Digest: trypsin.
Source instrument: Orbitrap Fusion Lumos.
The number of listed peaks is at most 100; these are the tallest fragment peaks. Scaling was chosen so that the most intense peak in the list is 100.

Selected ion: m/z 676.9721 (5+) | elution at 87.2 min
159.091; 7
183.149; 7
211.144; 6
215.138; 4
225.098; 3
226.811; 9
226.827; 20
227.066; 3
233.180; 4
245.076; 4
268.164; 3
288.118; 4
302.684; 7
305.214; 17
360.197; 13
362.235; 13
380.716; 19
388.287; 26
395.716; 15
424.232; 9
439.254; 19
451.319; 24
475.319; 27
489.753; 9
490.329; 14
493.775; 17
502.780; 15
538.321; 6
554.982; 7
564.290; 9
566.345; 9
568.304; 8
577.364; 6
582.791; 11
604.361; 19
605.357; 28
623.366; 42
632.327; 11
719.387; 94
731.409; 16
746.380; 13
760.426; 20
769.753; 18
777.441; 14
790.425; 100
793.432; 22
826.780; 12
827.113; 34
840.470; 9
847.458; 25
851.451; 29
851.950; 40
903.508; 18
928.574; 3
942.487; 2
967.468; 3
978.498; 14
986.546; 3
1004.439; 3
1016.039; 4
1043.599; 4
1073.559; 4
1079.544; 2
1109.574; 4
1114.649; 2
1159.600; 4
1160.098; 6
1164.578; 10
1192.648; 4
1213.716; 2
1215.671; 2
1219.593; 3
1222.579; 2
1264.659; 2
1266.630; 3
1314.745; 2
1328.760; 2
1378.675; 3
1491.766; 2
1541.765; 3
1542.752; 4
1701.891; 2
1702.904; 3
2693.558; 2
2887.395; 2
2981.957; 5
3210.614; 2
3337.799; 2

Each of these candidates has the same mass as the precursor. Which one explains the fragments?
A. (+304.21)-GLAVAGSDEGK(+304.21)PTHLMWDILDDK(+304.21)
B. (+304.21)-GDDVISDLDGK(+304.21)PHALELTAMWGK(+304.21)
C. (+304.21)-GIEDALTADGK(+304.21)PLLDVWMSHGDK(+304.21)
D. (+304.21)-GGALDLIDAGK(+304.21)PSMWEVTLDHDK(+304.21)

The answer is (+304.21)-GIEDALTADGK(+304.21)PLLDVWMSHGDK(+304.21), option C. The number of matched b and y ions is 5 for A, 3 for B, 25 for C and 3 for D.

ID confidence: confident, 99%
Explained peaks:
b5	790.425
b4	719.387
y3	623.366
y12 2+ iso1	851.950
y17 3+ iso1	827.113
y12 2+	851.451
y3-H2O	605.357
b2	475.319
y5	847.458
y1	451.319
y4	760.426
int. PLLD	439.254
b3	604.361
y4 2+	380.716
b6	903.508
whole tag	305.214
y6	978.498
int. GK(+304.21)	490.329
y10 2+	746.380
b1	362.235
y17 3+	826.780
y7 2+	582.791
y8 2+	632.327
y7	1164.578
b11 2+	840.470
y6 2+	489.753
y5 2+	424.232
y2	566.345
int. PL-CO	183.149
imm(W)	159.091
int. PLLDV	538.321
int. PL	211.144
int. ED	245.076
int. TAD	288.118
int. LT	215.138
int. ED-H2O	227.066
y9	1378.675
b7-H2O	986.546
y12 iso1	1702.904
int. SH	225.098
y12	1701.891
y10	1491.766